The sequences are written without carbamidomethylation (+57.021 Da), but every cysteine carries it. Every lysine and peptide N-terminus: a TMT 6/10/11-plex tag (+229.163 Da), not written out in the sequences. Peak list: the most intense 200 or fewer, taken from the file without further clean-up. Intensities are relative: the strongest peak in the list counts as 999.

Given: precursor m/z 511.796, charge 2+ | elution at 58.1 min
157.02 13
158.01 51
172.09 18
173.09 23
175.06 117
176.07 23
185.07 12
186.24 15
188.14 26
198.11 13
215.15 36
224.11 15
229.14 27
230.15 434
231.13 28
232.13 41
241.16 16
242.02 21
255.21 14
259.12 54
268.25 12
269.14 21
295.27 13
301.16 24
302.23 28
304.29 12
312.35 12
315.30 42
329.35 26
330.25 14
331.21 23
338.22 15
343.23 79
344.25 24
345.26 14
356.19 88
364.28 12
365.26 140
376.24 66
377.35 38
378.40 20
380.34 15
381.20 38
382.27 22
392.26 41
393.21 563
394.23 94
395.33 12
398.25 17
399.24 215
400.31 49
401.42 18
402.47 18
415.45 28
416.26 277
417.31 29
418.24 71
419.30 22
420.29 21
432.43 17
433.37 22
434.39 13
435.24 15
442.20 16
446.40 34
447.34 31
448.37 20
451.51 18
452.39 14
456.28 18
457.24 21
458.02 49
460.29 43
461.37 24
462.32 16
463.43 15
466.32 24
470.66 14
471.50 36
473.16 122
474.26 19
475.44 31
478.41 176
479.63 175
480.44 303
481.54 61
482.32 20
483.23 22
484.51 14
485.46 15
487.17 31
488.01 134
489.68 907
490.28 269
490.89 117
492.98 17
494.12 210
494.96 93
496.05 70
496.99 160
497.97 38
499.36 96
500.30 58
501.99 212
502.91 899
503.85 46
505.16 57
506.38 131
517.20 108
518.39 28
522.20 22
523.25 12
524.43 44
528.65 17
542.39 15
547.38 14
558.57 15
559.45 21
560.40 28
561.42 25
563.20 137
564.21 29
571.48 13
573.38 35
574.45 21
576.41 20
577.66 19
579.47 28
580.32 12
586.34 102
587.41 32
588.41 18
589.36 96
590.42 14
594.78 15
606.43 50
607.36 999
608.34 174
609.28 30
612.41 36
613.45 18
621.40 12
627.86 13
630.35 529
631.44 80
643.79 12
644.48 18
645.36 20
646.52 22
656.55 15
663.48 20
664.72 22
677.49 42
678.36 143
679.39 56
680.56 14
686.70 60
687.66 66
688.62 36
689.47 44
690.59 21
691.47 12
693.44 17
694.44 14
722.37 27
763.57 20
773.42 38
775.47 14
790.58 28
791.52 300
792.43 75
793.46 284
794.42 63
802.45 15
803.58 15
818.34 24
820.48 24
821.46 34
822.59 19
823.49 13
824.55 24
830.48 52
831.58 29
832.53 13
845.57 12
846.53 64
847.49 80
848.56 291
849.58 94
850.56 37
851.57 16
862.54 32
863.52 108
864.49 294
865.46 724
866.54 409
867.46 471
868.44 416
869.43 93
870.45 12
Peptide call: YLTPSGR
Match confidence: 0.95
Modified residues: only the fixed ones; Source protein: Carboxyl-terminal-processing protease (Synpcc7942_0712, Q31QC5); Order not shown by the fragments: P4-S5
Annotated peaks: y1 at 175.06; y2-NH3 at 215.15; y2 at 232.13; y3-H2O at 301.16; a1 at 365.26; b1 at 393.21; b1 M+1 at 394.23; y4-NH3 at 399.24; y4-NH3 M+1 at 400.31; y4 at 416.26; y4 M+1 at 417.31; a2 at 478.41; precursor-H2O(2+) at 502.91; b2 at 506.38; y5 at 517.20; y5 M+1 at 518.39; b3-H2O at 589.36; b3-H2O M+1 at 590.42; b3 at 607.36; b3 M+1 at 608.34; y6-H2O at 612.41; y6-H2O M+1 at 613.45; y6 at 630.35; y6 M+1 at 631.44; b5-H2O at 773.42; b5 at 791.52; b5 M+1 at 792.43; b6-H2O at 830.48; b6-H2O M+1 at 831.58; b6 at 848.56; b6 M+1 at 849.58

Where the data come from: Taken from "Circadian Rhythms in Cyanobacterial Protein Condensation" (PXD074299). The sample material stems from Synechococcus elongatus PCC 7942 = FACHB-805. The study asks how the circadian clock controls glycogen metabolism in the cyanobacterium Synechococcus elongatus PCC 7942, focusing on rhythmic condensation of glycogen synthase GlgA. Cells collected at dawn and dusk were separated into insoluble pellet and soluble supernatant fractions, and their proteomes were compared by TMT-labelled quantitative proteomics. Pellet and supernatant proteins chloroform-methanol extracted, trypsin digested, TMT labelled and fractionated; nano C18 Reprosil column, 180 min ACN gradient, Orbitrap Fusion Lumos DDA top20 HCD. Conditions of this sample: strain: PCC 7942; time: dusk; extract: insoluble pellet fraction. The protein sample was treated with trypsin for digestion. Instrument: Orbitrap Fusion Lumos, CID. Low-resolution MS/MS; allow 0.5 m/z on fragment masses.